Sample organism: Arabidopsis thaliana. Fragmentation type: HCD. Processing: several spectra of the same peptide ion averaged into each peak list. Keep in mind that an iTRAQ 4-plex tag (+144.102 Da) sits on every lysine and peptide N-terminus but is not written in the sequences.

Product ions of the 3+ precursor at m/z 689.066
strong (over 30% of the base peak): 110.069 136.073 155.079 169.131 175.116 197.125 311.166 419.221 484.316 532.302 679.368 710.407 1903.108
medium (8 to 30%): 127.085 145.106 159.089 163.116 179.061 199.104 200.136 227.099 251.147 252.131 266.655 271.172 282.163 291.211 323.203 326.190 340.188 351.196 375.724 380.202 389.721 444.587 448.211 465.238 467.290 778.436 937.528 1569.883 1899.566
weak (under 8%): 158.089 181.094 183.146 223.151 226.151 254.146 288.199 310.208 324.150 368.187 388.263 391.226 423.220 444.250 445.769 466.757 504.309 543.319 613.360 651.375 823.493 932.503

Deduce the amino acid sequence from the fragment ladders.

Given a precursor m/z of 689.066 and a charge of 3+, the neutral mass equals 2064.176 Da.

y ladder from the C-terminus, baseline water + proton = 19.018:
y1 175.116: +156.098 = R
y2 288.199: +113.083 = L/I
y4 484.316: +196.117 = a gap, perhaps P + V
y5 613.360: +129.044 = E
y6 710.407: +97.047 = P
y7 823.493: +113.086 = L/I
y8 937.528: +114.035 = N
Beyond the last y ion, up to the whole peptide (MH+): 1127.66 = a gap, not read here

b ladder, read from the N-terminal end, beginning with a proton (1.007):
b1 282.163: +281.156 = H with the terminal +144.10
b2 419.221: +137.058 = H
b3 532.302: +113.081 = L/I
b4 679.368: +147.066 = F
b5 778.436: +99.068 = V
b7 932.503: +154.067 = a gap, perhaps G + P

The complement of y 937.528 lies 196.16 from b 932.503: a gap, not read here

What the steps support is HHLFV[154.067 Da][196.16 Da]NLPE[196.117 Da]LR; they leave the rest open. Each L may be isoleucine.

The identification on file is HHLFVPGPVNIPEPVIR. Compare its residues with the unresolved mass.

- PG: calculated 154.074, observed 154.067
- PV: calculated 196.121, observed 196.16
- PV: calculated 196.121, observed 196.117
The peptide's calculated mass is 2064.175 Da.

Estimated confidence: 99%
Identified fragments: 710.407 [y6], 484.316 [y4], 169.131 [VP-CO internal], 419.221 [b2], 679.368 [b4], 532.302 [b3], 175.116 [y1], 311.166 [PVN internal], 110.069 [imm(H)], 197.125 [VP internal], 155.079 [PG internal], 340.188 [b4(2+)], 778.436 [b5], 145.106 [cleaved tag], 465.238 [PGPVN internal], 199.104 [PE-CO internal], 266.655 [b3(2+)], 351.196 [VPGP internal], 227.099 [PE internal], 467.290 [y4-NH3], 282.163 [b1], 937.528 [y8], 389.721 [b5(2+)], 271.172 [y2-NH3], 251.147 [HL internal], 127.085 [PG-CO internal], 252.131 [PGP internal], 158.089 [y1-NH3], 651.375 [a4], 368.187 [GPVN internal], 391.226 [a2], 504.309 [a3], 254.146 [VPG internal], 423.220 [PEPV internal], 466.757 [b7(2+)], 823.493 [y7], 310.208 [PVI internal], 613.360 [y5], 223.151 [HL-CO internal], 932.503 [b7], 288.199 [y2], 324.150 [PEP internal]